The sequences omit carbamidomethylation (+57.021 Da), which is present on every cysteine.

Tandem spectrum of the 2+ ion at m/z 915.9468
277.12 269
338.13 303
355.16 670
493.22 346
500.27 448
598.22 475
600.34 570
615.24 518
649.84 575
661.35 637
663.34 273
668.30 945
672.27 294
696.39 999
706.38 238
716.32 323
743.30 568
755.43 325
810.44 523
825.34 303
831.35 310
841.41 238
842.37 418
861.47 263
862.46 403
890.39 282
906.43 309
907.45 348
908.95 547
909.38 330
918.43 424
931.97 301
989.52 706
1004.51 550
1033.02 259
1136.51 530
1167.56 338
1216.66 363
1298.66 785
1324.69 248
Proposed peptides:
  [Delta:H(2)C(2)]-QAEMEGAVQSIQGELSK - 40%
Neutral mass: 1829.879 Da
Assigned peaks:
- b3-NH3, 338.13
- b3, 355.16
- b5-NH3, 598.22
- b5, 615.24
- y6, 661.35
- b6, 672.27
- b7, 743.30
- b8-NH3, 825.34
- b8, 842.37
- y8, 861.47
- prec-NH3++, 907.45
- y9, 989.52
- y12, 1216.66

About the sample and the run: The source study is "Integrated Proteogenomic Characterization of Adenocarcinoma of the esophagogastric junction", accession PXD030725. This sample is of Homo sapiens origin. Experimental condition: material: esophagogastric junction tissue. Protein cleavage by trypsin. Instrument | autoflex.